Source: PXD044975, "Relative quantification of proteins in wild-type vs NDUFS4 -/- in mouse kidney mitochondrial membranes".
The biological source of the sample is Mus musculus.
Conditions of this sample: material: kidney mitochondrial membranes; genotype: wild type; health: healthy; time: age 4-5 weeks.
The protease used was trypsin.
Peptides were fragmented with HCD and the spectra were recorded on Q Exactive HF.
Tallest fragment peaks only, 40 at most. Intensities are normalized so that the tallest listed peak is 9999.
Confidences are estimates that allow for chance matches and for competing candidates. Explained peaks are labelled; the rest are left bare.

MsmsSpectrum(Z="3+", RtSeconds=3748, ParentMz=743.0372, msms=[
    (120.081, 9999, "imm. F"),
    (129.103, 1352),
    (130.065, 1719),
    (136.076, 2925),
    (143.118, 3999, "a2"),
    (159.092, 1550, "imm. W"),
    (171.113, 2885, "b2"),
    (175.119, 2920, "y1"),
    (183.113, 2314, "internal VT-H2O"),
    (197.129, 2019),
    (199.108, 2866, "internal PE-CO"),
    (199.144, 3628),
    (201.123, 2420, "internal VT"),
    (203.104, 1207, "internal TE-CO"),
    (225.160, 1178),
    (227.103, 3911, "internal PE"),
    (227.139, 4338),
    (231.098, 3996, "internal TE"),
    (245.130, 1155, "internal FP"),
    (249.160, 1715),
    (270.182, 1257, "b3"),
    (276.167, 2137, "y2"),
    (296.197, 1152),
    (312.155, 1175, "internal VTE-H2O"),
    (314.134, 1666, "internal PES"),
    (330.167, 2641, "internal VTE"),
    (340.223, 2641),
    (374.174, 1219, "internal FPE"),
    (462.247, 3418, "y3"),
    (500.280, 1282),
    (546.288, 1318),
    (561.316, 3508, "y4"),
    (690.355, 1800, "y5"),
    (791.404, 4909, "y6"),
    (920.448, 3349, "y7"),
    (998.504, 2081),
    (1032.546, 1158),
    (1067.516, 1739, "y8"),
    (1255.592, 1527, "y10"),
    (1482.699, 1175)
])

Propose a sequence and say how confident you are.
{"GLVTEVFPESTFETEVWTR": 0.99}

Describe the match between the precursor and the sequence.
The m/z calculates to 743.0354, so the error is +2.4 ppm.

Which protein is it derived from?
Enoyl-CoA delta isomerase 3, peroxisomal (Eci3, Q78JN3), residues 236 to 254; number of other genes with the same peptide: 1.